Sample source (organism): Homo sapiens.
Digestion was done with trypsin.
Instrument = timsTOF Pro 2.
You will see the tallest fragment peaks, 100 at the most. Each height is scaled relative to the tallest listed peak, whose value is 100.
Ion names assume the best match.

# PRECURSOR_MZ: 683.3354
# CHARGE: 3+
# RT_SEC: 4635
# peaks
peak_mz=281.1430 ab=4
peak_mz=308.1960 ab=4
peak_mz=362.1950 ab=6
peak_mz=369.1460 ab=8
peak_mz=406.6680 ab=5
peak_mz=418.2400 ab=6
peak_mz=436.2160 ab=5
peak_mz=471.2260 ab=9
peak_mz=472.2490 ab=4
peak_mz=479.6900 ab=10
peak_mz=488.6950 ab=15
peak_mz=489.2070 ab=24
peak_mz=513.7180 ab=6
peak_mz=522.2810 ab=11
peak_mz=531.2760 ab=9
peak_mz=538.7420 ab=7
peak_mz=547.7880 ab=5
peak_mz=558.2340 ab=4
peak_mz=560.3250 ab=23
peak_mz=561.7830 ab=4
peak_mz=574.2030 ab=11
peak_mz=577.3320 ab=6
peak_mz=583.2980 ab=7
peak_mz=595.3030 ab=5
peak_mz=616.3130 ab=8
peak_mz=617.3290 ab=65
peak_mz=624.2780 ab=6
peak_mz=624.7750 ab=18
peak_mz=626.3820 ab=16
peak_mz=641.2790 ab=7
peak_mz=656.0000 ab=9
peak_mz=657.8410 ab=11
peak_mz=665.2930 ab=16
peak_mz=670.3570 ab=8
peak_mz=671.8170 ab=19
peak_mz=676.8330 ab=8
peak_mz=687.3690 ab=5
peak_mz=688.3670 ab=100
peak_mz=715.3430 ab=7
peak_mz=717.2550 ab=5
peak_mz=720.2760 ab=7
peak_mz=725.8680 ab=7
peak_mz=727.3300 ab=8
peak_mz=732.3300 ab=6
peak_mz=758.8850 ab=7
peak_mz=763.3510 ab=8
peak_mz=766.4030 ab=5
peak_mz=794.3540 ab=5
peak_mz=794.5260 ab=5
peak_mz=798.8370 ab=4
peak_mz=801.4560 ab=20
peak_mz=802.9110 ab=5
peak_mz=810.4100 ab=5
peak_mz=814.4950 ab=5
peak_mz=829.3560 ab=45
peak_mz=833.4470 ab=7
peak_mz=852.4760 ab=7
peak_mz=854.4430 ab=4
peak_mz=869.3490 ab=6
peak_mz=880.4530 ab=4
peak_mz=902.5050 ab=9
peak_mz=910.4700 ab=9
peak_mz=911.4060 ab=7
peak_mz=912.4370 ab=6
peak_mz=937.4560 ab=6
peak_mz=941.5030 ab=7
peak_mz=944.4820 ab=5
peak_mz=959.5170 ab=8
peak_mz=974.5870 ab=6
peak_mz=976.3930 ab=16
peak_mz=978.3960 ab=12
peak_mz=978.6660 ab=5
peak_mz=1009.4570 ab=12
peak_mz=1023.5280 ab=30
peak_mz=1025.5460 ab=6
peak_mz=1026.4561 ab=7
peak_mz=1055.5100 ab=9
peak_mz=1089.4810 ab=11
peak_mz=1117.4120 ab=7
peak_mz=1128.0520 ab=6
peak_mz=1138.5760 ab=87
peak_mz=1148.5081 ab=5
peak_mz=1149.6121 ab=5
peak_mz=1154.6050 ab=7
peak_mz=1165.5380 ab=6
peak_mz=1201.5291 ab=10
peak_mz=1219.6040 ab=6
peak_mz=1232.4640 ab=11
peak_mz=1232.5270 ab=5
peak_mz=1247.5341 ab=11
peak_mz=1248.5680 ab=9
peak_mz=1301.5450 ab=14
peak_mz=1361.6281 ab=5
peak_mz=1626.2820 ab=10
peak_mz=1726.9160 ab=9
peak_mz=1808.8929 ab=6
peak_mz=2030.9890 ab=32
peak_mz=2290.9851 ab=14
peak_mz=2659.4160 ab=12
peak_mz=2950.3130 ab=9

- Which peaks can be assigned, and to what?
  560.3250: y5, 617.3290: y6, 688.3670: y7, 801.4560: y8, 902.5050: y9, 959.5170: y10, 802.9110: y15(2+), 1808.8929: y17, 829.3560: b7, 976.3930: b8, 488.6950: b8(2+), 1089.4810: b9, 1247.5341: b11, 624.2780: b11(2+), 937.4560: b18(2+), 472.2490: y4-NH3, 670.3570: y7-H2O, 941.5030: y10-H2O, 406.6680: b7-NH3(2+), 479.6900: b8-H2O(2+), 671.8170: b12-H2O(2+)

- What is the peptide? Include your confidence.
  [Gln->pyro-Glu]-QQGFDRNM[Oxidation]LGTLAGANSLR
Est. probability: 0.99

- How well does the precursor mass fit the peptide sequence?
  The m/z calculates to 683.3375, so the error is -3.0 ppm.

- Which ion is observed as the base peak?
  The annotation at m/z 688.3670 is y7, which stands for the last 7 residues (AGANSLR), charge 1+.

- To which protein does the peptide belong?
  Plakophilin-1 (PKP1, Q13835), residues 723 to 741.

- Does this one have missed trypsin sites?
  The chain stayed uncut after R6, which makes 1.